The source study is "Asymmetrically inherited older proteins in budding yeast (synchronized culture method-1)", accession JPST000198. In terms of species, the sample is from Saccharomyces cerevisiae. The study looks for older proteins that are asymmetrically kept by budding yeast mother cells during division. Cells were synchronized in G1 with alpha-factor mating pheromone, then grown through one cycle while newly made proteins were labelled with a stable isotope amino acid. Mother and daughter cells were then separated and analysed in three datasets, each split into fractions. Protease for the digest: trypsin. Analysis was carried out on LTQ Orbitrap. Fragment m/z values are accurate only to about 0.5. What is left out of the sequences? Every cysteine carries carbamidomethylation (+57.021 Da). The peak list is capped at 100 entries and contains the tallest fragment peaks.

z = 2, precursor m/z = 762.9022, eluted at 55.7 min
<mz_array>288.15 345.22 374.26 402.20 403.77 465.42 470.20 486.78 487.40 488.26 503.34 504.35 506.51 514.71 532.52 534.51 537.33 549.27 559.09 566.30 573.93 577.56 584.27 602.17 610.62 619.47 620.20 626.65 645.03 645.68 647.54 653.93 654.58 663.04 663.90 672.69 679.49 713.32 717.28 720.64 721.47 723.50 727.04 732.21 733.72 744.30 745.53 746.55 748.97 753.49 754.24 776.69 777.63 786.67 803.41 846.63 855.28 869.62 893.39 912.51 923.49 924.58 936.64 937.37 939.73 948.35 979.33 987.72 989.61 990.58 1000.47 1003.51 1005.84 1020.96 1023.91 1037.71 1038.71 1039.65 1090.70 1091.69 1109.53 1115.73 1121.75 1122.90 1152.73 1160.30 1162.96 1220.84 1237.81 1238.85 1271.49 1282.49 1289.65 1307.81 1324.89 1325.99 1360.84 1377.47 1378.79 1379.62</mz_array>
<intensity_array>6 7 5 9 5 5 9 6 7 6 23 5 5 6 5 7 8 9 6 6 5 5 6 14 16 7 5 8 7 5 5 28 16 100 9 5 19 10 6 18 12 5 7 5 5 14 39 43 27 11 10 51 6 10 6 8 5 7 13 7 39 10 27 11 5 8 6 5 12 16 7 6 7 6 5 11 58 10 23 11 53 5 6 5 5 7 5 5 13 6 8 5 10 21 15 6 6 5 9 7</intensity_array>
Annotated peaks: b5 at 602.17; y5 at 663.04; y5 isotope at 663.90; y6 at 776.69; y6 isotope at 777.63; y7 at 923.49; y7 isotope at 924.58; b8 at 990.58; y8 at 1038.71; y8 isotope at 1039.65; y10 at 1282.49; b11 at 1378.79; b11 isotope at 1379.62
Likeliest peptide: IEDEDFLKLM(ox)KK (prob. 0.99)
PTMs: oxidation on M10; Chemical formula: C68H113N15O22S; Precursor error: -0.4 ppm; Cleavages seen: 7 of 11; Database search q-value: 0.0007; From protein: ATP-dependent RNA helicase DOB1 (MTR4, P47047); Protein positions: 816-827; Protein's organism: Saccharomyces cerevisiae; Order taken from the database: I1-E2, D3-E4, L9-K11